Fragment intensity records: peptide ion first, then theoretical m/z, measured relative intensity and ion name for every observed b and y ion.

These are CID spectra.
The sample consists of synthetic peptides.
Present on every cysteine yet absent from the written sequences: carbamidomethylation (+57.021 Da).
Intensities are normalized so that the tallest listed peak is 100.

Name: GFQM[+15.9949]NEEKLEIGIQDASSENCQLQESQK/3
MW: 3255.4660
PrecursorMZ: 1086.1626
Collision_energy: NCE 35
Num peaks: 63
362.2034 19 y3
480.1911 4 b4
490.7108 4 b8++
491.2460 40 y4
510.7426 4 y8++
594.2341 8 b5
611.7740 6 b10++
619.3046 43 y5
632.2853 6 y10++
668.3161 21 b11++
675.8013 9 y11++
696.8268 13 b12++
719.3174 11 y12++
723.2767 9 b6
732.3887 45 y6
753.3689 36 b13++
754.8359 15 y13++
812.3494 6 y14++
817.3981 57 b14++
852.3193 11 b7
860.4472 40 y7
874.9116 17 b15++
876.3787 42 y15++
910.4302 70 b16++
932.9207 15 y16++
953.9462 45 b17++
961.4315 75 y17++
980.4142 36 b8
997.4622 32 b18++
1017.9734 72 y18++
1020.4778 72 y8
1061.9835 57 b19++
1093.4983 13 b9
1119.0050 19 b20++
1134.5208 77 y9
1139.0367 11 y20++
1199.0203 28 b21++
1222.5409 68 b10
1263.5634 60 y10
1267.6056 25 y22++
1319.5917 68 b23++
1332.1268 17 y23++
1335.6249 100 b11
1350.5955 68 y11
1383.6208 64 b24++
1389.1483 19 y24++
1392.6464 21 b12
1437.6274 60 y12
1448.1422 79 b25++
1462.6660 6 y25++
1491.6582 28 b26++
1505.7305 42 b13
1508.6646 30 y13
1526.6953 8 y26++
1555.6875 23 b27++
1600.2295 4 y27++
1623.6915 26 y14
1633.7891 11 b14
1748.8159 6 b15
1751.7501 13 y15
1819.8531 6 b16
1906.8851 6 b17
1921.8556 4 y17

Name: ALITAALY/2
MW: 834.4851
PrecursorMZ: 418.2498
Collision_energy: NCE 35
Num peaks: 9
182.0812 17 y1
185.1284 36 b2
295.1652 1 y2
298.2125 3 b3
470.2973 1 b5
538.2871 10 y5
541.3344 2 b6
651.3712 100 y6
654.4185 28 b7

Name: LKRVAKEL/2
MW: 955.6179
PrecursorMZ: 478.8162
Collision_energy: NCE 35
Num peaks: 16
242.1863 2 b2
261.1445 3 y2
348.7476 43 b6++
358.2267 2 y6++
389.2395 5 y3
398.2874 6 b3
413.2689 100 b7++
422.2742 67 y7++
460.2766 9 y4
497.3558 3 b4
559.3450 3 y5
568.3929 10 b5
696.4879 46 b6
715.4461 11 y6
825.5305 2 b7
843.5411 2 y7

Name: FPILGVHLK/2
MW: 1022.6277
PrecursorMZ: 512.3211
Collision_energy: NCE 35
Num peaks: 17
245.1284 13 b2
260.1969 4 y2
358.2125 13 b3
382.7263 2 b7++
390.2605 11 y7++
397.2558 5 y3
439.2683 100 b8++
471.2966 14 b4
496.3242 4 y4
528.3181 1 b5
553.3456 55 y5
627.3865 3 b6
666.4297 55 y6
764.4454 8 b7
779.5138 49 y7
876.5665 6 y8
877.5294 12 b8

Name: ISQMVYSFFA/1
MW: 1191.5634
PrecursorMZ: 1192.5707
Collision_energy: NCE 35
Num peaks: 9
559.2908 6 b5
634.2871 5 y5
722.3542 17 b6
733.3555 4 y6
809.3862 8 b7
864.3961 2 y7
956.4546 78 b8
992.4546 5 y8
1103.5231 100 b9

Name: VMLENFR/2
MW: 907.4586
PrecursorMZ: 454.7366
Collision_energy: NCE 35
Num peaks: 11
231.1162 39 b2
322.1874 3 y2
339.6821 12 y5++
344.2002 8 b3
405.2024 9 y6++
436.2303 11 y3
473.2428 3 b4
565.2729 32 y4
587.2858 1 b5
678.3569 100 y5
809.3975 9 y6

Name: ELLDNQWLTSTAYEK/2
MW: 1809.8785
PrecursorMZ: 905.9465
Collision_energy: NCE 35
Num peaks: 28
276.1554 6 y2
439.2187 19 y3
471.2449 6 b4
510.2558 20 y4
549.7769 1 y9++
585.2878 7 b5
611.3035 24 y5
670.8277 8 y11++
698.3356 68 y6
713.3464 14 b6
728.3412 3 y12++
784.8832 55 y13++
799.3832 100 y7
841.4252 5 y14++
899.4258 2 b7
912.4673 49 y8
1012.5098 16 b8
1098.5466 75 y9
1113.5575 11 b9
1200.5895 5 b10
1226.6052 18 y10
1301.6372 4 b11
1340.6481 21 y11
1372.6743 6 b12
1455.6750 25 y12
1535.7377 4 b13
1568.7592 7 y13
1664.7803 6 b14

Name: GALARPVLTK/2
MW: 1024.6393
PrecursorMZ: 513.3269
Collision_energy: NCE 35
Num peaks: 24
147.1128 3 y1
235.1477 1 b5++
242.1499 1 b3
248.1605 23 y2
279.1865 6 y5++
283.6741 1 b6++
313.1870 2 b4
333.2083 3 b7++
357.2371 2 y6++
361.2445 14 y3
389.7503 9 b8++
392.7556 4 y7++
440.2742 21 b9++
449.2976 3 y8++
460.3130 4 y4
469.2881 31 b5
484.8162 6 y9++
557.3657 18 y5
566.3409 2 b6
665.4093 31 b7
713.4669 1 y6
778.4934 100 b8
879.5411 70 b9
897.5880 13 y8

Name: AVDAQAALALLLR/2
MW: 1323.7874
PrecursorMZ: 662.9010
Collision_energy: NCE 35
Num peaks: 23
286.1397 13 b3
288.2030 46 y2
357.1768 15 b4
385.2683 9 y7++
401.2871 72 y3
485.2354 24 b5
514.3712 93 y4
520.3348 9 y10++
556.2725 46 b6
577.8482 17 y11++
585.4083 100 y5
627.3097 67 b7
698.4923 57 y6
740.3937 54 b8
769.5294 78 y7
811.4308 63 b9
840.5665 72 y8
924.5149 67 b10
968.6251 43 y9
1037.5990 50 b11
1039.6622 11 y10
1150.6830 20 b12
1154.6892 22 y11

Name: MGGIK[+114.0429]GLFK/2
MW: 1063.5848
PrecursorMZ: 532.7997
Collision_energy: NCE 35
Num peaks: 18
189.0692 8 b2
246.0907 24 b3
294.1812 28 y2
353.7159 4 y5++
359.1747 10 b4
407.2653 6 y3
410.2580 10 y6++
438.7687 64 y7++
464.2867 80 y4
467.2794 63 y8++
601.3126 39 b5
658.3341 4 b6
706.4246 100 y5
771.4182 24 b7
819.5087 7 y6
876.5302 25 y7
918.4866 26 b8
933.5516 46 y8

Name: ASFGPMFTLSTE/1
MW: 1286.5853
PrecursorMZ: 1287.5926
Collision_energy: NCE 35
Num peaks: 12
591.2595 5 b6
697.3403 8 y6
738.3279 18 b7
828.3808 32 y7
839.3756 22 b8
925.4335 32 y8
952.4597 71 b9
982.4550 51 y9
1039.4917 29 b10
1129.5234 49 y10
1140.5394 100 b11
1216.5554 8 y11

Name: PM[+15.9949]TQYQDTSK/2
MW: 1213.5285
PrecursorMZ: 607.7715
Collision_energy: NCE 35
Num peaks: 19
234.1448 2 y2
245.0954 22 b2
335.1925 41 y3
346.1431 7 b3
371.1743 4 y6++
450.2195 11 y4
474.2017 17 b4
485.7274 2 y8++
559.2451 11 y9++
578.2780 22 y5
637.2650 9 b5
741.3414 22 y6
765.3236 4 b6
869.4000 17 y7
880.3505 41 b7
970.4476 100 y8
981.3982 7 b8
1068.4303 2 b9
1117.4830 11 y9